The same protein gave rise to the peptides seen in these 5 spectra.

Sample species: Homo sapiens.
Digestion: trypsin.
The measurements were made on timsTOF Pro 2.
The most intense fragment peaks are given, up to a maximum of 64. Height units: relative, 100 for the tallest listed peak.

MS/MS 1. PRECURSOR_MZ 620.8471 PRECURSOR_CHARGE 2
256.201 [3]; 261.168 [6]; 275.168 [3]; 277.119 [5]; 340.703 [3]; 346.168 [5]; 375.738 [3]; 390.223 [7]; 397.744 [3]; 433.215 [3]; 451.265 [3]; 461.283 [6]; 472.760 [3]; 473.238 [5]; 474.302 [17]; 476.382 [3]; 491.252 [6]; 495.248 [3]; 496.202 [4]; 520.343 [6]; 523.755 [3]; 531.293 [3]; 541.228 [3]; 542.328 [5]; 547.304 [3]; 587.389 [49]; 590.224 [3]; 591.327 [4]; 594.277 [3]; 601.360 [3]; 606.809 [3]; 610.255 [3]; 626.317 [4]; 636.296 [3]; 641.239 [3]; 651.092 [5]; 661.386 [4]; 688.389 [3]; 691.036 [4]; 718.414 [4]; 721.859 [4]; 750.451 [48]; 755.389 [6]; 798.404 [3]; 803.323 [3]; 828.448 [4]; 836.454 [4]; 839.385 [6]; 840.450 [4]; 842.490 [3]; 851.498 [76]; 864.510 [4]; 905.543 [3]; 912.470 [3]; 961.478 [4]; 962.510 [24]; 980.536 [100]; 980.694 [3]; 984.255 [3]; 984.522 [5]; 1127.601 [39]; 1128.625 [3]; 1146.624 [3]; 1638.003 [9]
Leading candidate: LFETYLSVLR
Chance of being right: 99%
Identified fragments: 474.302 [y4] | 587.389 [y5] | 750.451 [y6] | 851.498 [y7] | 980.536 [y8] | 1127.601 [y9] | 491.252 [b4] | 473.238 [b4-H2O] | 636.296 [b5-H2O] | 277.119 [internal FE] | 541.228 [internal FETY]

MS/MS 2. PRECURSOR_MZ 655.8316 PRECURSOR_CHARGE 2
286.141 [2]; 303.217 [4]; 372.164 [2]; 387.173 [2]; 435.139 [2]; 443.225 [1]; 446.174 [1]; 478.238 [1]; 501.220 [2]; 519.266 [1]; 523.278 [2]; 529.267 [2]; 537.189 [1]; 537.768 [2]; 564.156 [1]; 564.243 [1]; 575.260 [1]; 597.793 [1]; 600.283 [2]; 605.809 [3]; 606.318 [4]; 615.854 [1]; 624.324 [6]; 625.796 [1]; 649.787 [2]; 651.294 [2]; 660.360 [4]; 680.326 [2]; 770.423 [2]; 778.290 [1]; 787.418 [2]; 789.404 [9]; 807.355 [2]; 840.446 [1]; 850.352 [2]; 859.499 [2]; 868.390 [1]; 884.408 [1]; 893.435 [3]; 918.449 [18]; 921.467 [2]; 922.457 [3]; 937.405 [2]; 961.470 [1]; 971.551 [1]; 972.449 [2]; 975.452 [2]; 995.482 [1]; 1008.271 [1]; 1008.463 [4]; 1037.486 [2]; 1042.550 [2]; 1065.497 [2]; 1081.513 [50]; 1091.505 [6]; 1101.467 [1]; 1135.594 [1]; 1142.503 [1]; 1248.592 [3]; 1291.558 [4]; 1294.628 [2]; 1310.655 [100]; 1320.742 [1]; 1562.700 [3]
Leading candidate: TKYEEEIN[+0.9840]KR
Chance of being right: 98%
Identified fragments: 303.217 [y2] | 660.360 [y5] | 789.404 [y6] | 918.449 [y7] | 1081.513 [y8] | 651.294 [b5] | 893.435 [b7] | 1008.463 [b8] | 1310.655 [precursor] | 501.220 [internal EEEI]

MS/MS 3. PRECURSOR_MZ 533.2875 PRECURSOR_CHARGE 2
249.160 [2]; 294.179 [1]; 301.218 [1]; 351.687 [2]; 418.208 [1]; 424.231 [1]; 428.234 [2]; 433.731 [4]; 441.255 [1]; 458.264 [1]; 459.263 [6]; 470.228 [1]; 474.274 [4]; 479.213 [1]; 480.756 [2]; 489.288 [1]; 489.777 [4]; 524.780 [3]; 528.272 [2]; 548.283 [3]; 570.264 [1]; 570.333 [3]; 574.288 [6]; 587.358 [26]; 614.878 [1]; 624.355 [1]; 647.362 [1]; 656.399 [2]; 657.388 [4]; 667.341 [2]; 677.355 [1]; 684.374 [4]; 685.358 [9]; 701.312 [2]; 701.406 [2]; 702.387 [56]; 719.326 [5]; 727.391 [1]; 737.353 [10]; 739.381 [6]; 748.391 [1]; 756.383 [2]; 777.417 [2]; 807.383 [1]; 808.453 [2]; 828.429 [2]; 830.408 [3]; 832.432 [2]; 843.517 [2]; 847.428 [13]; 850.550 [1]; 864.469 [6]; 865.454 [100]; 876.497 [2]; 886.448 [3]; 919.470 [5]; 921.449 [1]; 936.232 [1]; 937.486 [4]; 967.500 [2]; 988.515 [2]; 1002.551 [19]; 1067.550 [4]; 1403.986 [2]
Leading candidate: SLYN[+0.9840]LRGNK
Chance of being right: 99%
Identified fragments: 474.274 [y4] | 587.358 [y5] | 294.179 [y5(2+)] | 702.387 [y6] | 865.454 [y7] | 489.777 [y8(2+)] | 479.213 [b4] | 748.391 [b6] | 919.470 [b8] | 570.333 [y5-NH3] | 685.358 [y6-NH3] | 574.288 [b5-H2O] | 524.780 [precursor-NH3(2+)] | 441.255 [internal LRGN] | 548.283 [internal YN[+0.9840]LR]

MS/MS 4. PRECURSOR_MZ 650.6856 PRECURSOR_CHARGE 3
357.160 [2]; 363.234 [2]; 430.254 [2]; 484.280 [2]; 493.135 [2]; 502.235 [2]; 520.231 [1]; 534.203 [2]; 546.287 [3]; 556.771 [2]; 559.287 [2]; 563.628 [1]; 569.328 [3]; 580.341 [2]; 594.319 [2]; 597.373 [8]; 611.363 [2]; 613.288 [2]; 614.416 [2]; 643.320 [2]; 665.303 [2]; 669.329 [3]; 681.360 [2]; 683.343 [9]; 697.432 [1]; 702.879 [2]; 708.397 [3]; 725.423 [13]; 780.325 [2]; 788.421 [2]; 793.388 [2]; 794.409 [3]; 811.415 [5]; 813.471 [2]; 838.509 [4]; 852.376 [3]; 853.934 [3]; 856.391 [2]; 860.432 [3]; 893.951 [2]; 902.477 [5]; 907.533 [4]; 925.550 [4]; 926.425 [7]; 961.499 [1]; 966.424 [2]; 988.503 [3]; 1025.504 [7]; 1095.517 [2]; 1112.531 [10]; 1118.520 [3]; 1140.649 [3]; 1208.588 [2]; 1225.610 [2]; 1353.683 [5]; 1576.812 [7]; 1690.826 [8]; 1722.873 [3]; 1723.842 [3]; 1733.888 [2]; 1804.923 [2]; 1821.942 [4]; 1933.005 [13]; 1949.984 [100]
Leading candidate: KVQQLQISVDQHGDNLK
Chance of being right: 99%
Identified fragments: 546.287 [y5] | 683.343 [y6] | 811.415 [y7] | 926.425 [y8] | 1025.504 [y9] | 1112.531 [y10] | 556.771 [y10(2+)] | 1225.610 [y11] | 1353.683 [y12] | 1722.873 [y15] | 1821.942 [y16] | 484.280 [b4] | 597.373 [b5] | 725.423 [b6] | 838.509 [b7] | 925.550 [b8] | 702.879 [b12(2+)] | 1576.812 [b14] | 1690.826 [b15] | 902.477 [b16(2+)] | 793.388 [y7-H2O] | 1095.517 [y10-NH3] | 1208.588 [y11-NH3] | 1804.923 [y16-NH3] | 580.341 [b5-NH3] | 708.397 [b6-NH3] | 907.533 [b8-H2O] | 893.951 [b16-NH3(2+)] | 697.432 [a6]

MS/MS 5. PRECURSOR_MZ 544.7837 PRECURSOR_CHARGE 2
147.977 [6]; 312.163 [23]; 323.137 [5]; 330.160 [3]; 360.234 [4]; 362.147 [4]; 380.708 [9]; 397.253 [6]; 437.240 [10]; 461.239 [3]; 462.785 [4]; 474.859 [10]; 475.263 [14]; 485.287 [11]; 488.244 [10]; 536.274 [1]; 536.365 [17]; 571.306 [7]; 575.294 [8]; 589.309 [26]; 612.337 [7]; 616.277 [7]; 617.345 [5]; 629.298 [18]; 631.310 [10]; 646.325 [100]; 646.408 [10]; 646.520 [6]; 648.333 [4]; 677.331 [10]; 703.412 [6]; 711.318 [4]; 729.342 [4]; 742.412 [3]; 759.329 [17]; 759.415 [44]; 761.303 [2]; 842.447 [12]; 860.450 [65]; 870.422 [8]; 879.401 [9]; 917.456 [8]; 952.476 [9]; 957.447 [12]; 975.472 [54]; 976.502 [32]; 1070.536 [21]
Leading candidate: LDTLGNDKGR
Chance of being right: 99%
Identified fragments: 360.234 [y3] | 475.263 [y4] | 589.309 [y5] | 646.325 [y6] | 759.415 [y7] | 860.450 [y8] | 975.472 [y9] | 488.244 [y9(2+)] | 330.160 [b3] | 729.342 [b7] | 571.306 [y5-H2O] | 629.298 [y6-NH3] | 842.447 [y8-H2O] | 711.318 [b7-H2O] | 536.274 [precursor-NH3(2+)]

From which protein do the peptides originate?
Keratin, type II cytoskeletal 4 (KRT4, P19013).

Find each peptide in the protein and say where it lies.
SLYNLRGNK (51-59), LFETYLSVLR (187-196), LDTLGNDKGR (199-208), TKYEEEINKR (225-234), KVQQLQISVDQHGDNLK (333-349).

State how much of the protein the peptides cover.
They cover 56 of 520 residues (11%).